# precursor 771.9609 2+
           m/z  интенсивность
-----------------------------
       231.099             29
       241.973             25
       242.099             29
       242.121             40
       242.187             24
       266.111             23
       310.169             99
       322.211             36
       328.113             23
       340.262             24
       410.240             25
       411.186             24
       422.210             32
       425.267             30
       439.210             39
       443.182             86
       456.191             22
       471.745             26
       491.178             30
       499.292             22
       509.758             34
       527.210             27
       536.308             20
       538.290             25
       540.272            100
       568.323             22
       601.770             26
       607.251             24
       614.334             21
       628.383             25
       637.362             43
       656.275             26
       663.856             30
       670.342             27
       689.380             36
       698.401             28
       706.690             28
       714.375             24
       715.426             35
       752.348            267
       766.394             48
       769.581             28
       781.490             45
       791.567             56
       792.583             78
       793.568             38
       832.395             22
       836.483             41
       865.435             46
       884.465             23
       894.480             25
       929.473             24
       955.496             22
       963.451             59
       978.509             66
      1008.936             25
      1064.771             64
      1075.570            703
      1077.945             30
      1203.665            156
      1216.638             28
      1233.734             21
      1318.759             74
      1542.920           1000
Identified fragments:
y3	439.210
y4	540.272
y6	752.348
y7	865.435
y8	978.509
y9	1075.570
y9 2+	538.290
y10	1203.665
y12 2+	715.426
b3	340.262
b7	791.567
b11	1233.734
prec	1542.920
internal-PLLPD	536.308
internal-PLLPDT	637.362
Plausible peptides:
1. LLLKPLLPDTEYK 0.99
Mods: none
Calculated mass: 1541.9069 Da
Share of listed intensity explained: 61%
Cleavages seen: 9 of 12
From protein: Collagen alpha-1(XIV) chain (COL14A1, Q05707)
Position in protein: 793-805
Species: Homo sapiens
Observed mass: 1541.907 Da
Residues whose order the peaks leave open: P8-D9, Y12-K13

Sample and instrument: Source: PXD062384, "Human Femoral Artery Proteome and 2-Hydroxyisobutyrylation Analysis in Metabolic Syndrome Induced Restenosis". Organism: Homo sapiens. Peptides were generated by digestion with trypsin. MS instrument: timsTOF Pro. Where isotope peaks gave a fragment's charge, it was converted to its singly charged m/z.